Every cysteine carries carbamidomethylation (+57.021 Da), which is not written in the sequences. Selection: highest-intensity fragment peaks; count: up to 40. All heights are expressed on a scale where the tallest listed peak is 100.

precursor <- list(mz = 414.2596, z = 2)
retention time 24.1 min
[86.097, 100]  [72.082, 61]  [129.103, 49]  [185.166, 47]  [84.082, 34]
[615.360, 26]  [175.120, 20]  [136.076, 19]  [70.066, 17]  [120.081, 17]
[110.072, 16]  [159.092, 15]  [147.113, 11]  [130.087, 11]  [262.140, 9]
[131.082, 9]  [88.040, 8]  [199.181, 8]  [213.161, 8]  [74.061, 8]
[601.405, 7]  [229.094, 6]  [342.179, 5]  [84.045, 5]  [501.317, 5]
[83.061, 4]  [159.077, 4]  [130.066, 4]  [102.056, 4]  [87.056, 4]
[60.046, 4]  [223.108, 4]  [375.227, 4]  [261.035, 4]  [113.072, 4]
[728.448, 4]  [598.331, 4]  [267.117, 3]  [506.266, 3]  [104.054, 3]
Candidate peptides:
* VINNLVR: secure
Modifications: none
Elemental formula: C36H66N12O10
Calculated monoisotopic mass: 826.5025 Da
Explained intensity: 50%
Bonds covered: 4 of 6
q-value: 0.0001
From protein: Small ribosomal subunit protein uS8 (rpsH, Q1Q162)
Protein positions: 73-79
Observed mass: 826.505 Da
Residues whose order the peaks leave open: N4-V6
Marked peaks:
[86.097, 100][immonium L/I]  [72.082, 61][immonium V]  [129.103, 49][?]  [185.166, 47][a2]  [84.082, 34][?]
[615.360, 26][y5]  [175.120, 20][y1]  [136.076, 19][?]  [70.066, 17][?]  [120.081, 17][?]
[110.072, 16][?]  [159.092, 15][?]  [147.113, 11][?]  [130.087, 11][?]  [262.140, 9][?]
[131.082, 9][?]  [88.040, 8][?]  [199.181, 8][?]  [213.161, 8][b2]  [74.061, 8][?]
[601.405, 7][?]  [229.094, 6][NN internal]  [342.179, 5][INN internal]  [84.045, 5][?]  [501.317, 5][y4]
[83.061, 4][?]  [159.077, 4][?]  [130.066, 4][?]  [102.056, 4][?]  [87.056, 4][immonium N]
[60.046, 4][?]  [223.108, 4][?]  [375.227, 4][?]  [261.035, 4][?]  [113.072, 4][?]
[728.448, 4][y6]  [598.331, 4][y5-NH3]  [267.117, 3][?]  [506.266, 3][?]  [104.054, 3][?]

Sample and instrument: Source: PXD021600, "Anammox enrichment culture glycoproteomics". The study covers Candidatus Kuenenia stuttgartensis and Candidatus Brocadia sapporoensis. Sample details: material: enrichment culture biomass. Peptides were generated by digestion with trypsin. Note that the data were acquired on Q Exactive with HCD fragmentation.